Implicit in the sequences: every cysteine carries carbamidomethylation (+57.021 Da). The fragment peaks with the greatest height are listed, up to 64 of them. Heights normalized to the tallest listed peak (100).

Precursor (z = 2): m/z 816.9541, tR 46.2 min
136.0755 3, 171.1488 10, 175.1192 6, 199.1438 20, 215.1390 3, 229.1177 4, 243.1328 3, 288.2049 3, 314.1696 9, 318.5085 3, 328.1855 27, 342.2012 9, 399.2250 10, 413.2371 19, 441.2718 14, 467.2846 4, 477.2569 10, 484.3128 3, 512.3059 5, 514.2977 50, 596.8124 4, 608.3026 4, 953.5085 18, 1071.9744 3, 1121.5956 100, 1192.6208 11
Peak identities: 175.1192 [y1 +R], 288.2049 [y2 +L], 514.2977 [y4 +PE], 953.5085 [y8], 477.2569 [y8++], 1121.5956 [y10 +PA], 1192.6208 [y11 +A], 596.8124 [y11++], 199.1438 [b2 +VV], 328.1855 [b3 +E], 441.2718 [b4 +L], 512.3059 [b5 +A], 171.1488 [a2], 484.3128 [a5], 215.1390 [internal-EL-CO], 229.1177 [internal-VE], 243.1328 [internal-EL], 314.1696 [internal-ELA], 342.2012 [internal-VEL], 413.2371 [internal-VELA], 608.3026 [internal-PAPNLD]
Interpretation: VVELAPAPNLDPELR, probability 99%
PTMs: none
Elemental formula: C73H121N19O23
Calculated mass: 1631.8883 Da
Mass error: +3.3 ppm
Explained intensity: 94%
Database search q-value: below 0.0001
From protein: Pyruvate carboxylase (RAM_08940, A0A9R0NT92)
Position in protein: 238-252
Organism: Amycolatopsis mediterranei

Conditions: This one is from Amycolatopsis mediterranei S699. Sample conditions: material: cells. Cleavage enzyme: trypsin. MS/MS acquired on Q Exactive.